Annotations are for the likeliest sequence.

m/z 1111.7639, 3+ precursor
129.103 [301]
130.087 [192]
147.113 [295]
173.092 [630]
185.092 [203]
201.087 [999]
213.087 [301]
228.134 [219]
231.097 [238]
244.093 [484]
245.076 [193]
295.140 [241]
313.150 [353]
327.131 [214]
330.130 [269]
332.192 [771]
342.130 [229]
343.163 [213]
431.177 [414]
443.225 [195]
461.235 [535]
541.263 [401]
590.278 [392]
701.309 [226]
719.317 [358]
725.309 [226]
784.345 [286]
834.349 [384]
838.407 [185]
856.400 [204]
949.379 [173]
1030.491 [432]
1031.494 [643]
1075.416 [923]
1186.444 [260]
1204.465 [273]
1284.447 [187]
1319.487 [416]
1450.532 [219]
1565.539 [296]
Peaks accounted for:
147.113,y1
332.192,y3
461.235,y4
590.278,y5
719.317,y6
834.349,y7
949.379,y8
201.087,b2
330.130,b3
431.177,b4
856.400,b8
129.103,y1-H2O
130.087,y1-NH3
443.225,y4-H2O
701.309,y6-H2O
1075.416,y10-H3PO4
1204.465,y11-H3PO4
1319.487,y12-H3PO4
1450.532,y13-H3PO4
1565.539,y14-H3PO4
725.309,b7-H2O
173.092,a2
185.092,int PS
213.087,int ET-H2O
228.134,int QV
231.097,int ET
244.093,int DQ
245.076,int DE
295.140,int PSQ-H2O
313.150,int PSQ
343.163,int VQD
541.263,int PSQLD
Interpretation: AEETPSQLDQDTQVQDMDEGS(+79.97)DDEEEGQK, probability 0.99
Modifications: phosphorylation on S21
Mass error: +0.8 ppm
Share of listed intensity explained: 83%
Bonds covered: 11 of 28
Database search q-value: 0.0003
From protein: Splicing factor 3A subunit 1 (Sf3a1, Q8K4Z5)
Neutral mass: 3332.270 Da
Order not fixed by the main ion series: A1-E2, P5-L8, D9-S21, G27-Q28

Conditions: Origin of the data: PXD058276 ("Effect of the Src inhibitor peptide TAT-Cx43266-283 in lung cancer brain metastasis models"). Species sampled: Mus musculus. Digest: trypsin. Mass spectrometer used: Q Exactive.